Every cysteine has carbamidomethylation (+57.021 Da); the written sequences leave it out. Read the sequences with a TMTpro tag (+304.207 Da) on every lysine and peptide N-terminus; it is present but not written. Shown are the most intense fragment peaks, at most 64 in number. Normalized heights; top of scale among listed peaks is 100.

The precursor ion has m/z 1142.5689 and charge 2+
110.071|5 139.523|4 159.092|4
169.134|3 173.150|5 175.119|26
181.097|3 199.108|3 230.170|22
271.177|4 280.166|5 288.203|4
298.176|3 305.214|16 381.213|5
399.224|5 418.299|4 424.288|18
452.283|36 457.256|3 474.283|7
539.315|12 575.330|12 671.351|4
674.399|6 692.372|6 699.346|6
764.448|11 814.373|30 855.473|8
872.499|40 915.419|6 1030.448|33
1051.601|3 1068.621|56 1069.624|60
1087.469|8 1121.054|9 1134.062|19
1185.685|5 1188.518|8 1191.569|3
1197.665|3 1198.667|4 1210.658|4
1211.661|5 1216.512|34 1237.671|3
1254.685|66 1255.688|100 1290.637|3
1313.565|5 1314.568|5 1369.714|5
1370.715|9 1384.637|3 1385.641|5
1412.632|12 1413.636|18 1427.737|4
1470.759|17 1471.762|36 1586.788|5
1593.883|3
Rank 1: FSCDTDGEPVPTVTWLR [99%]
Modified residues: only the fixed ones
Chemical formula: C95[13C]7H155N23[15N]2O32S
Precursor error: +2.9 ppm
Intensity explained: 83%
Bond coverage: 15 of 16
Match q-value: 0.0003
Species: Mus musculus
Residues the ladder does not order: P11-T12
Identified fragments: y1 (175.119), y2 (288.203), y3 (474.283), y4 (575.330), y5 (674.399), y7 (872.499), y9 (1068.621), y10 (1197.665), y11 (1254.685), y12 (1369.714), y13 (1470.759), b1 (452.283), b2 (539.315), b3 (699.346), b4 (814.373), b5 (915.419), b6 (1030.448), b7 (1087.469), b8 (1216.512), b9 (1313.565), b10 (1412.632), y2-NH3 (271.177), y3-NH3 (457.256), y7-NH3 (855.473), y9-NH3 (1051.601), a1 (424.288), a3 (671.351), a8 (1188.518), a10 (1384.637), p-NH3 2+ (1134.062), internal PT-H2O (181.097), internal PT (199.108), internal VPT-H2O (280.166), internal VPT (298.176), internal PTVT (399.224), Imm-W (159.092), whole tag (305.214), y9 M+1 (1069.624), y10 M+1 (1198.667), y11 M+1 (1255.688), b9 M+1 (1314.568), y12 M+1 (1370.715), a10 M+1 (1385.641), b10 M+1 (1413.636)

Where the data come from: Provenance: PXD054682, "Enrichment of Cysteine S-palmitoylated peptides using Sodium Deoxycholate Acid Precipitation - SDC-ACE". Species in the dataset: Acyrthosiphon pisum and Mus musculus. Experimental condition: material: tissue membrane protein fraction (pooled TMT mix of six tissues); tmt channels: kidney, heart, brain, liver, brown adipose tissue, white adipose tissue (2 replicates each), tissue mixture; extract: SDC-ACE enriched de-palmitoylated peptides; method: TMTpro labelling, high pH RP fractionation, Orbitrap Exploris 480, HCD; fraction: high pH fraction 05. Peptides were generated by digestion with trypsin. Fragmentation used: HCD.